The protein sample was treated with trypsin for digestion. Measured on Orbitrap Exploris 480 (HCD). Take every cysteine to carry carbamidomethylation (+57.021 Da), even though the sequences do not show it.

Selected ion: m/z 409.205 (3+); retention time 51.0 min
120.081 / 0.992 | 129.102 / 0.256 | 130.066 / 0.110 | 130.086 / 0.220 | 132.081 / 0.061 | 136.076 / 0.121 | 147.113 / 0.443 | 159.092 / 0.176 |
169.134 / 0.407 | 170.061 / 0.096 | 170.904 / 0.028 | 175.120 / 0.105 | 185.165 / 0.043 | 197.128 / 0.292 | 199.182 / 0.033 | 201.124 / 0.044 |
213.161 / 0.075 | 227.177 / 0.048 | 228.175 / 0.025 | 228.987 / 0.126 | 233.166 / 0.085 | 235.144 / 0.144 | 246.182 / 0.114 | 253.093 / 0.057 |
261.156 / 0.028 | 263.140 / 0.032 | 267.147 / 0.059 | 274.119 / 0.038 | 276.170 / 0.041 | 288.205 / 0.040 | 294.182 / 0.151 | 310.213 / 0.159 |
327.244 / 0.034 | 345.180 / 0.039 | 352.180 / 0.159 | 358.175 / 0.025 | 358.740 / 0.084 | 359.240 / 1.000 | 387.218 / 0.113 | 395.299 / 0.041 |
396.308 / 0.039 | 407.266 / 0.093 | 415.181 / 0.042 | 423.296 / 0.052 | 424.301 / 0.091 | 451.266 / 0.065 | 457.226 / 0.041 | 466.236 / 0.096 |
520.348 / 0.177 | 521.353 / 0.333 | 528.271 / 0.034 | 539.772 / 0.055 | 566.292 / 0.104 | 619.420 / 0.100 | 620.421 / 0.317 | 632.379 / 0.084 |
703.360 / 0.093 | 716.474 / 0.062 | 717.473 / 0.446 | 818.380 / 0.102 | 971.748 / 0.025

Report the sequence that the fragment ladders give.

Precursor neutral mass is 1224.593 Da (m/z 409.205, charge state 3+).

From a start of water plus a proton (19.018), the y ions read from the C-terminal end:
y1 175.120: +156.102 = R
y2 288.205: +113.085 = L/I
y3 451.266: +163.061 = Y
y4 566.292: +115.026 = D
y5 703.360: +137.068 = H
y6 818.380: +115.020 = D
What remains between the final y ion and the whole peptide (MH+)? 407.22 = a stretch that the mass alone does not identify

Sequence with mass gaps: (407.22 Da)DHDYLR. L is written for L/I.

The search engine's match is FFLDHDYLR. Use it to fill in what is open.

407.22 = FFL (calculated 407.221)
Peptide mass: 1224.593 Da (calculated).

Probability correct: 99%
Ions assigned: 120.08: F immonium; 136.08: Y immonium; 175.12: y1; 267.15: a2; 288.21: y2; 352.18: y5(2+); 451.27: y3; 457.23: y7-18(2+); 466.24: y7(2+); 539.77: y8(2+); 566.29: y4; 703.36: y5; 818.38: y6